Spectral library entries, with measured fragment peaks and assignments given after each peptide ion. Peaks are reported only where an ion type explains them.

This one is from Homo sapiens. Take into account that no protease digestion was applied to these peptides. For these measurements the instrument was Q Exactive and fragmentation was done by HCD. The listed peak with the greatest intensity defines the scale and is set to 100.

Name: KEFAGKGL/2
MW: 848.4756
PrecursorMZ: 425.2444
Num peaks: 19
84.045 17 imm E-H2O
84.081 75 imm K-NH3
86.097 100 imm L/I
101.108 4 a1+
102.055 21 imm E
120.081 20 imm F
132.102 33 y1+
189.124 11 y2+
240.134 18 b2-H2O+
241.118 6 b2-NH3+
258.145 8 b2+
374.240 6 y4+
416.732 17 precursor-NH3++
445.276 5 y5+
533.273 5 b5+
592.348 16 y6+
661.362 5 b6+
703.380 3 y7-H2O+
721.388 11 y7+
Chance of being right: 95%

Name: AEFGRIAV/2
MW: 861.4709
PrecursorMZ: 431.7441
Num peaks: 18
72.081 50 imm V
84.045 10 imm E-H2O
86.097 76 imm L/I
102.055 39 imm E
118.086 23 y1+
120.081 32 imm F
173.092 93 a2+
189.123 6 y2+
201.087 66 b2+
331.702 8 y6++
515.330 28 y5+
561.280 3 b5+
656.350 4 b6-H2O+
662.398 100 y6+
674.356 3 b6+
745.398 5 b7+
773.428 4 y7-H2O+
791.439 3 y7+
Chance of being right: 99%

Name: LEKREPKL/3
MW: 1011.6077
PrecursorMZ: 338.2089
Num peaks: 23
84.045 3 imm E-H2O
84.081 11 imm K-NH3
86.097 100 imm L/I
102.055 3 imm E
132.102 18 y1+
215.139 8 a2+
226.155 5 internal-PK
243.133 4 b2+
260.197 1 y2+
300.515 2 y7+++
328.689 2 b5++
332.534 5 precursor-NH3+++
357.249 3 y3+
377.236 1 y6-NH3++
385.750 11 y6++
414.245 2 internal-EKR
432.260 2 b7-H2O++
432.753 3 b7-NH3++
441.264 15 b7++
450.269 39 y7++
511.299 2 internal-KREP
543.291 3 internal-EKRE
656.372 1 b5+
Chance of being right: 98%

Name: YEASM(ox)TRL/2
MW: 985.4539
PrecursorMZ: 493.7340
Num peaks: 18
74.061 9 imm T
84.045 8 imm E-H2O
86.097 100 imm L/I
102.055 15 imm E
132.102 16 y1+
136.076 65 imm Y
265.118 49 a2+
288.120 3 internal-EAS
293.113 28 b2+
364.150 3 b3+
389.251 3 y3+
536.287 4 y4+
559.320 5 y5-CH4SO+
623.319 11 y5+
630.357 27 y6-CH4SO+
694.355 53 y6+
759.399 6 y7-CH4SO+
823.394 12 y7+
Chance of being right: 99%

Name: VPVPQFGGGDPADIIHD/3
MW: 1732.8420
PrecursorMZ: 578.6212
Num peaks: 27
120.081 100 imm F
169.134 9 a2+
197.128 15 b2+
230.078 7 internal-GGD
253.094 9 y2-H2O+
271.104 53 y2+
284.124 13 internal-DPA
287.099 11 internal-GGGD
296.196 6 b3+
373.189 10 internal-PQF
384.187 15 y3+
390.698 81 y7++
397.209 18 internal-PADI
439.208 6 y8-H2O++
479.263 6 y4-H2O+
497.274 9 y4+
510.294 10 internal-PADII
521.310 19 b5+
612.299 33 y5+
647.352 9 internal-PADIIH
651.348 10 b6-NH3+
668.378 12 b6+
683.336 32 y6+
725.397 8 b7+
780.389 45 y7+
839.443 11 b9+
954.468 59 b10+
Chance of being right: 99%